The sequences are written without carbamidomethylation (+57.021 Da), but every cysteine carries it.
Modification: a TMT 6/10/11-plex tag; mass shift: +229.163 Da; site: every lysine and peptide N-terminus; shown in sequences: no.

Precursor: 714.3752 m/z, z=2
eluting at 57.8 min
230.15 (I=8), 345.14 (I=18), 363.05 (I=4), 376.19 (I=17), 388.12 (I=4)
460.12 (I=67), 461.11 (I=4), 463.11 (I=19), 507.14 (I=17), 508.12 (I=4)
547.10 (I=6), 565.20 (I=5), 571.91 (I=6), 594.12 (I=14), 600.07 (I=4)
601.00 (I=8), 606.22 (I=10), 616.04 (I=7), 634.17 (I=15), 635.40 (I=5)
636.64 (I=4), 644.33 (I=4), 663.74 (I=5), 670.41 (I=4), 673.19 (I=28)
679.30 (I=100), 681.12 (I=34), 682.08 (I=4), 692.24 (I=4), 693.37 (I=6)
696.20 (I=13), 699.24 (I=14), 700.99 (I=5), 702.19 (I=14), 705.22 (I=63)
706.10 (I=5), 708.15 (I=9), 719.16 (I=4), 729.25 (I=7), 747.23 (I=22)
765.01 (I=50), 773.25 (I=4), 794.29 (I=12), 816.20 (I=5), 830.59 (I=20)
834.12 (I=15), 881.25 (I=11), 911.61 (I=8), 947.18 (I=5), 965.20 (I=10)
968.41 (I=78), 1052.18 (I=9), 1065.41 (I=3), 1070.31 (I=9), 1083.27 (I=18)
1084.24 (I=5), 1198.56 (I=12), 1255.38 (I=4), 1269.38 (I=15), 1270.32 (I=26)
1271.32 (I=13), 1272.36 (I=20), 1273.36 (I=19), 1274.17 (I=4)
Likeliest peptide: DDSSLSMSK (99%)
Modifications: only the fixed ones; Cleavages seen: 8 of 8; Protein match: Oxysterol-binding protein-related protein 8 (Osbpl8, B9EJ86); Taxon: Mus musculus; Neutral mass: 1426.736 Da; Order not shown by the fragments: none
Explained peaks: b1 at 345.14, y1 at 376.19, b2 at 460.12, b2 M+1 at 461.11, y2 at 463.11, b3 at 547.10, y3 at 594.12, b4-H2O at 616.04, b4 at 634.17, y4 at 681.12, y4 M+1 at 682.08, prec-H2O++ at 705.22, a5 at 719.16, b5-H2O at 729.25, b5 at 747.23, y5 at 794.29, b6-H2O at 816.20, b6 at 834.12, y6 at 881.25, b7-H2O at 947.18, b7 at 965.20, y7 at 968.41, b8 at 1052.18, y8-H2O at 1065.41, y8 at 1083.27, y8 M+1 at 1084.24

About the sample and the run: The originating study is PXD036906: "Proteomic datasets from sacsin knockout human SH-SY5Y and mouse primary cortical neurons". Source species: Mus musculus. Digestion of the proteins employed trypsin. Fragmentation method: CID. The fragment scans are low resolution (about ±0.5 m/z).